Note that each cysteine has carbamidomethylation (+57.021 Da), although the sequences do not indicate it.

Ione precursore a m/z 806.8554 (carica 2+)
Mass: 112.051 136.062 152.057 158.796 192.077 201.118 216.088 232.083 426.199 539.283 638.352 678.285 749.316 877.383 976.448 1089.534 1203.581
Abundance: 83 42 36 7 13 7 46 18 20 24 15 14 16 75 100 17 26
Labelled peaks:
y5	678.285
y6	749.316
y7	877.383
y8	976.448
y9	1089.534
y10	1203.581
b4-H3PO4	426.199
b5-H3PO4	539.283
b6-H3PO4	638.352
Best hit: S(+79.97)IENIVQAEMENR (prob. 99%)
PTMs: phosphorylation on S1
Formula: C62H106N19O27PS
Precursor mass error: -0.1 ppm
Matched intensity: 55%
Bond coverage: 6 of 12
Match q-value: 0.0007
Organism: Exaiptasia diaphana
Measured neutral mass: 1611.696 Da

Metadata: This one is from Exaiptasia diaphana. Urea lysis, FASP trypsin/Lys-C digestion, high pH reversed-phase fractionation, TiO2 phosphopeptide enrichment, nanoLC on C18 with Q Exactive HF (DDA) or Orbitrap Fusion Lumos (DIA). Experimental condition: material: whole anemones; extract: TiO2 phosphopeptide enrichment after high pH fractionation. Proteins were proteolysed with trypsin. Processing: isotope clusters collapsed and converted to charge 1; other peaks left as measured.